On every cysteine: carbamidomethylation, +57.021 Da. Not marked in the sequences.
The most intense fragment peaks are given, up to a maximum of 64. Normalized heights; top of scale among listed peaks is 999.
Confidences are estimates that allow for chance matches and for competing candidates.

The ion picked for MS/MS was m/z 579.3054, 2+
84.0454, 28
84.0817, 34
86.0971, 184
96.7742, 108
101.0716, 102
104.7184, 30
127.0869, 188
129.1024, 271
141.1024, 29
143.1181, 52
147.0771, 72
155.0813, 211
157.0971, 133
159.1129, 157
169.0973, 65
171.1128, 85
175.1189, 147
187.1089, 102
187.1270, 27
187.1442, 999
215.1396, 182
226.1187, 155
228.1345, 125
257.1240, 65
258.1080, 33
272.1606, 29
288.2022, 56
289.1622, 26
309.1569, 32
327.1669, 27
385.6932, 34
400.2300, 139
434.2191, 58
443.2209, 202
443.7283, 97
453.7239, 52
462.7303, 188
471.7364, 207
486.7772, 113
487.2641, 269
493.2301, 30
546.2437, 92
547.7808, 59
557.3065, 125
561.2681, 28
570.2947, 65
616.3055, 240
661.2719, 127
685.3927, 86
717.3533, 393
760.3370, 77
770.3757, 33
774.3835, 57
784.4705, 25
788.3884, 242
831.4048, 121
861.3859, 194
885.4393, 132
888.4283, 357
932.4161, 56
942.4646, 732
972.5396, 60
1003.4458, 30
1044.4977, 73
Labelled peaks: y7 = 717.3533, y10 = 888.4283, L/I immonium = 86.0971, y1 = 175.1189, y9 = 831.4048, b2 = 171.1128, precursor-H2O²⁺ = 570.2947, y8 = 774.3835, a2 = 143.1181, b10 = 770.3757, y2 = 289.1622
Top hit: IGVGGGGSNAVNR
Assignment confidence: confident, 99%
Modifications: none
Elemental formula: C46H80N18O17
Calculated mass: 1156.5949 Da
Mass error: +1.2 ppm
Share of listed intensity explained: 18%
Bonds covered: 8 of 12
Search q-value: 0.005
Peptide ends: one end was not made by the enzyme
Stretches of unproven order: I1-G2, G7-A10

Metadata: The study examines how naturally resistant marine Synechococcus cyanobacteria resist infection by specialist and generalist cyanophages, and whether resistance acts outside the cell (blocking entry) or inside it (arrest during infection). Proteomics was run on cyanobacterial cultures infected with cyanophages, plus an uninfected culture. Experimental condition: organism: Synechococcus; treatment: cyanophage infection. Digestion protease: trypsin. Data were collected with HCD fragmentation on Q Exactive.